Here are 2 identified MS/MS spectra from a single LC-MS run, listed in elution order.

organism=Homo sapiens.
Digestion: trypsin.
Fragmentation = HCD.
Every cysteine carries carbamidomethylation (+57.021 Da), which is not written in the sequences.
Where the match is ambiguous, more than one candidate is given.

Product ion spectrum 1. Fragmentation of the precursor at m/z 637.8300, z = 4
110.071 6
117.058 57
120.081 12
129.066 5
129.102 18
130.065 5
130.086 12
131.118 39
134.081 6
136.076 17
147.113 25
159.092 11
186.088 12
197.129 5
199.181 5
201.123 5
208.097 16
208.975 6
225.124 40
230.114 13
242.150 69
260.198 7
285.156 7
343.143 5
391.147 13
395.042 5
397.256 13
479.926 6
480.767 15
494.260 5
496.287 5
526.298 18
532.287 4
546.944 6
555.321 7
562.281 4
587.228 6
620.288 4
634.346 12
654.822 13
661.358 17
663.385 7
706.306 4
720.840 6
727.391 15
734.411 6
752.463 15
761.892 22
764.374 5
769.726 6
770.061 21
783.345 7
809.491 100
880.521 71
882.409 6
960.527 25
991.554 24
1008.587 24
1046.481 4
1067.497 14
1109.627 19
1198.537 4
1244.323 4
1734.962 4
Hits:
#1 LQGEM[Oxidation]AHIQVGQMTQAGLLEHLK (prob. 99%)
Error: -1.1 ppm; Source protein: Golgin subfamily A member 3 (GOLGA3, Q08378); Location: 592-614
Labelled peaks: {"147.113": "y1", "260.198": "y2", "397.256": "y3", "526.298": "y4", "752.463": "y6", "809.491": "y7", "880.521": "y8", "1008.587": "y9", "1109.627": "y10", "555.321": "y10++", "769.726": "y21+++", "242.150": "b2", "783.345": "b7", "562.281": "b10++", "654.822": "b12++", "129.102": "y1-H2O", "130.086": "y1-NH3", "991.554": "y9-NH3", "496.287": "y9-NH3++", "225.124": "b2-NH3", "129.066": "internal AG", "186.088": "internal QG", "230.114": "internal TQ", "285.156": "internal QVG", "110.071": "imm. H"}

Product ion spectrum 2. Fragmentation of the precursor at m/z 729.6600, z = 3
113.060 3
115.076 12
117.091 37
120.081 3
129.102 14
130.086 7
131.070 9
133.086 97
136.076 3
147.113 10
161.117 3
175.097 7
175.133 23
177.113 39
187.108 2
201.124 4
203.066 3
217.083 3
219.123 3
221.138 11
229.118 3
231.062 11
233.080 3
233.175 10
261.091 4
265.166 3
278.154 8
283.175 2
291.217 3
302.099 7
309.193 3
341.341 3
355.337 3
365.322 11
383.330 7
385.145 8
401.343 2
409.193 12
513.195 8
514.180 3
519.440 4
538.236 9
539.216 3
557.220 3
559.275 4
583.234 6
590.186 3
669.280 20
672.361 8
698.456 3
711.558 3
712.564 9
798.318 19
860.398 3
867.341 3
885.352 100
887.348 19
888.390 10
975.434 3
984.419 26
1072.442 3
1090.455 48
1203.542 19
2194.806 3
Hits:
#1 DDATEKDLSDLVSEMEMMK (prob. 90%)
Error: +7.0 ppm; Source protein: Fibroblast growth factor receptor 2 (FGFR2, P21802); Location: 521-539
Labelled peaks: {"147.113": "y1", "278.154": "y2", "409.193": "y3", "538.236": "y4", "669.280": "y5", "798.318": "y6", "885.352": "y7", "984.419": "y8", "231.062": "b2", "302.099": "b3", "888.390": "b8", "975.434": "b9", "1090.455": "b10", "1203.542": "b11", "129.102": "y1-H2O", "130.086": "y1-NH3", "867.341": "y7-H2O", "514.180": "b5-H2O", "1072.442": "b10-H2O", "203.066": "a2", "860.398": "a8", "187.108": "internal VS", "201.124": "internal LS", "217.083": "internal SE", "229.118": "internal DL", "261.091": "internal EM"}